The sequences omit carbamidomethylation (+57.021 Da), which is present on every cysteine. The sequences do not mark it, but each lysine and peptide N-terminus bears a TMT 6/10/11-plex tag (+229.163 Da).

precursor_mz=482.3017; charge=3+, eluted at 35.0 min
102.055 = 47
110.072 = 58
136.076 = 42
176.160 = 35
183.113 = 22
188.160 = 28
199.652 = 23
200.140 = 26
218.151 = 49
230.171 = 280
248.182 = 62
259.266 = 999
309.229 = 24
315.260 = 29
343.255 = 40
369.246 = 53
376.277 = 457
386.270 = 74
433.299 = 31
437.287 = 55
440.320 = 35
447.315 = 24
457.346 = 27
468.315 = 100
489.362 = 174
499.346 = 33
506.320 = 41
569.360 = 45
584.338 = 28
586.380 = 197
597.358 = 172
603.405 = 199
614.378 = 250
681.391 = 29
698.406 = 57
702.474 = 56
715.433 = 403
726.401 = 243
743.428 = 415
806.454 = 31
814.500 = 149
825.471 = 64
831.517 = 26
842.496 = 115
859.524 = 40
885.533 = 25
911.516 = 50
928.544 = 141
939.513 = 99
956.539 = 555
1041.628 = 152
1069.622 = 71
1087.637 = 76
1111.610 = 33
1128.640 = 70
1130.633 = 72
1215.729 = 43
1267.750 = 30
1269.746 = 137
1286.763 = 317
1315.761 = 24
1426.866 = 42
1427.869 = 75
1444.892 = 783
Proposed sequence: RVEEVNIK
Match probability: 99%
Close rivals: none close
Calculated mass: 1443.8815 Da; Precursor error: +1.2 ppm; Cleavages seen: 6 of 7; Organism: Bacillus subtilis
Peak assignments: {"1444.892": "prec", "956.539": "b6", "376.277": "y1", "743.428": "b4", "715.433": "a4", "230.171": "intact tag", "614.378": "b3", "726.401": "b4-NH3", "603.405": "y3", "489.362": "y2", "597.358": "b3-NH3", "1041.628": "a7", "814.500": "a5", "928.544": "a6", "842.496": "b5", "468.315": "b2-NH3", "939.513": "b6-NH3", "386.270": "b1", "1069.622": "b7", "825.471": "b5-NH3", "702.474": "y4", "102.055": "imm. E", "457.346": "a2", "831.517": "y5"}

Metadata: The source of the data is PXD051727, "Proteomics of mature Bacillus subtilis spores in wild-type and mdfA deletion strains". Sample species: Bacillus subtilis PY79. Experimental condition: strain: PY79; material: mature spores; extract: high pH reversed-phase peptide fraction; fraction: 4. Peptides were generated by digestion with trypsin. What were the spectra measured on? Orbitrap Fusion.